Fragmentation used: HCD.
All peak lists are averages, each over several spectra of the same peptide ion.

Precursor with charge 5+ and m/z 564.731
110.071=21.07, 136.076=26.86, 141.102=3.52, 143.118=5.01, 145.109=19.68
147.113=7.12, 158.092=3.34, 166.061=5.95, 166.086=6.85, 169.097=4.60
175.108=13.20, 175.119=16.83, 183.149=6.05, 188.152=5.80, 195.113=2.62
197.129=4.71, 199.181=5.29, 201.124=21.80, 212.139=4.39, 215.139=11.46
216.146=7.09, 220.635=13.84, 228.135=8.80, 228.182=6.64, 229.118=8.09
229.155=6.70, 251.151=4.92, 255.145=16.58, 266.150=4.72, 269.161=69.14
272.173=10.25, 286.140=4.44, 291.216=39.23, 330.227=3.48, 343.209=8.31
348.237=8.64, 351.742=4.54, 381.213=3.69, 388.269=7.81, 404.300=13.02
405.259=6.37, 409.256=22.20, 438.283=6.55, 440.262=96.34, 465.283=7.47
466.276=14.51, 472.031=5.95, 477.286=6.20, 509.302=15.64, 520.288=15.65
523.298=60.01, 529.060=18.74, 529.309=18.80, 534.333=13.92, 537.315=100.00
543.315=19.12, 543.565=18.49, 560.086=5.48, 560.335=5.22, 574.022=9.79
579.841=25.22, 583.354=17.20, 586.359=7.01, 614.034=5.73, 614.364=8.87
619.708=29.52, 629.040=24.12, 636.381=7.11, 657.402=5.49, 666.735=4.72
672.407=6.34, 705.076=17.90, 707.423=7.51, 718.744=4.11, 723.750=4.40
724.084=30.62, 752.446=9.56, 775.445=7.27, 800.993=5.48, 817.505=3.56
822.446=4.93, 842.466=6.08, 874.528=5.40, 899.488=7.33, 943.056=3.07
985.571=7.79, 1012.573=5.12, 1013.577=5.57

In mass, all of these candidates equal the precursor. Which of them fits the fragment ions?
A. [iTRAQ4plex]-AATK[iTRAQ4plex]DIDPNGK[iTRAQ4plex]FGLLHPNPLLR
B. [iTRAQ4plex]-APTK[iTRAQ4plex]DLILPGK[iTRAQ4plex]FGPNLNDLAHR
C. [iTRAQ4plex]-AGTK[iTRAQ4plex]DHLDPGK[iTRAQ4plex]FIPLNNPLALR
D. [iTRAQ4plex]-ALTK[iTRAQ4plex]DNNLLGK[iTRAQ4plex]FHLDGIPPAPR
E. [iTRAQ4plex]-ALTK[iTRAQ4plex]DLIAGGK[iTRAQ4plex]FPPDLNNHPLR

Choice D, [iTRAQ4plex]-ALTK[iTRAQ4plex]DNNLLGK[iTRAQ4plex]FHLDGIPPAPR. The b and y ions that match come to 4 for A, 4 for B, 3 for C, 26 for D and 7 for E.

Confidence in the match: confident, 99%
Fragment assignments:
- y1 +R, 175.119
- y2 +P, 272.173
- y3 +A, 343.209
- y4 +P, 440.262
- y4++, 220.635
- y5 +P, 537.315
- y5++, 269.161
- y7 +GI, 707.423
- y8 +D, 822.446
- b1 +[iTRAQ4plex]-A, 216.146
- b4++ +LTK[iTRAQ4plex], 351.742
- b5 +D, 817.505
- b5++, 409.256
- b6++ +N, 466.276
- b7++ +N, 523.298
- b8++ +L, 579.841
- b9++ +L, 636.381
- b11++ +GK[iTRAQ4plex], 800.993
- b11+++, 534.333
- b12++ +F, 874.528
- b12+++, 583.354
- b13++ +H, 943.056
- b13+++, 629.040
- b14+++ +L, 666.735
- b15+++ +D, 705.076
- b16+++ +G, 724.084
- y1-NH3, 158.092
- y2-NH3, 255.145
- y5-NH3, 520.288
- a1, 188.152
- int PA-CO, 141.102
- int PA, 169.097
- int PP, 195.113
- int LT-H2O, 197.129
- int LD-CO, 201.124
- int LT, 215.139
- int NL, 228.135
- int LD, 229.118
- int HL, 251.151
- int PPA, 266.150
- int LDG, 286.140
- int GK[iTRAQ4plex], 330.227
- Imm-H, 110.071
- whole tag, 145.109